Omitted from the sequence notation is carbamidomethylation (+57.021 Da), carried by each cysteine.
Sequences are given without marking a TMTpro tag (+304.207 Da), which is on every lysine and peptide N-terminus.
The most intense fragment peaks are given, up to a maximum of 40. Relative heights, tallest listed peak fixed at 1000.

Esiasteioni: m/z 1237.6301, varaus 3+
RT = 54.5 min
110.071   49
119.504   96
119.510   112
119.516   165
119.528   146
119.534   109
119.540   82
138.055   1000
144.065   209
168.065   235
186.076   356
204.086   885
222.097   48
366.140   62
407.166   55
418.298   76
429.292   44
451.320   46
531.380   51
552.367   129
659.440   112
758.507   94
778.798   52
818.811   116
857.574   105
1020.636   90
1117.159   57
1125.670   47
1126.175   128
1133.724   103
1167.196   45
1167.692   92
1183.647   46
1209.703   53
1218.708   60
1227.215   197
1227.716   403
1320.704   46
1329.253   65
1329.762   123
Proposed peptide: LLQVVYLHSNN(HexNAc4Hex4)ITK, probability 90%
Mods: an N-glycan of composition HexNAc4Hex4 on N11; Elemental formula: C147[13C]14H266N26[15N]4O67; Precursor mass error: +0.1 ppm; Bonds covered: 9 of 13; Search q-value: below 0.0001; Organism: Homo sapiens
Labelled peaks:
110.07 → imm(H)
138.06 → HexNAc fragment
144.07 → HexNAc fragment
168.07 → HexNAc-2H2O
186.08 → HexNAc-H2O
204.09 → HexNAc
366.14 → HexHexNAc
418.30 → b1
451.32 → y1
531.38 → b2
552.37 → y2
659.44 → b3
758.51 → b4
857.57 → b5
1020.64 → b6
1125.67 → Y0++
1133.72 → b7
1227.22 → Y1++
1227.72 → Y1++ isotope

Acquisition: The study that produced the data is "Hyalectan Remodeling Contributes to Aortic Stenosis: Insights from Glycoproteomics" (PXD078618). The analysed material came from Homo sapiens. Glycoproteomic profiling of human aortic valve leaflets to study extracellular matrix and proteoglycan (hyalectan) remodeling in calcific aortic valve disease. Control valves from transplant donors were compared with noncalcified and calcified regions of diseased valves, multiplexed by TMTpro labelling with a pooled reference channel. Protease used: trypsin. Fragmentation: HCD; instrument: Orbitrap Ascend.